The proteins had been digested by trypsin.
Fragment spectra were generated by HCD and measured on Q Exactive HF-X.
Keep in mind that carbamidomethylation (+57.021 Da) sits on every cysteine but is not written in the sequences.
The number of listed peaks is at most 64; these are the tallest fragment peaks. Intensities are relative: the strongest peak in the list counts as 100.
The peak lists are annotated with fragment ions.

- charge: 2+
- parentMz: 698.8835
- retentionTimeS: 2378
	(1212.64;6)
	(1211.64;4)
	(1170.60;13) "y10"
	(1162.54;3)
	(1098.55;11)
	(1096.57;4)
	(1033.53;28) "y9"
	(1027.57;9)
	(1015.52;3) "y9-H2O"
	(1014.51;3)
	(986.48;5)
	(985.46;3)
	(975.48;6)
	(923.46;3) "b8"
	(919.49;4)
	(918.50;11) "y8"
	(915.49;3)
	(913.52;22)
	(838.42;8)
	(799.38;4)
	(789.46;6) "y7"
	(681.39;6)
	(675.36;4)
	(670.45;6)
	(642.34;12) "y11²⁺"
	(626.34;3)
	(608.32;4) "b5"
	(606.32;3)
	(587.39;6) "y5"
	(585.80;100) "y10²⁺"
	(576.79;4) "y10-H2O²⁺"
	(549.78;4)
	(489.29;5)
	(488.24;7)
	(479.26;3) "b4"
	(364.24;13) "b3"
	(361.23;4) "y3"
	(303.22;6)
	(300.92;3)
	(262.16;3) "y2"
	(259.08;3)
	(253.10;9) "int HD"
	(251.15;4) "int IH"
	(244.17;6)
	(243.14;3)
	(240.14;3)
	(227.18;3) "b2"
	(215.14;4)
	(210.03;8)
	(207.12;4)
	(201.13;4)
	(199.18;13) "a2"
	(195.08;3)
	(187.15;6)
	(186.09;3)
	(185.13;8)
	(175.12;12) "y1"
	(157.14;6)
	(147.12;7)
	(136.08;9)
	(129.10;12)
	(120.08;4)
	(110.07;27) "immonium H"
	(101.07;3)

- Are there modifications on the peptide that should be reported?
  Nope.

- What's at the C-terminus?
  It is arginine (R).

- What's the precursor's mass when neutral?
  Using (m/z − 1.00728) × 2, the mass is 1395.752 Da.

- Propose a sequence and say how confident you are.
  #1 IIHDESDLIVSR, probability 0.99

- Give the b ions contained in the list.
  b2, b3, b4, b5 and b8.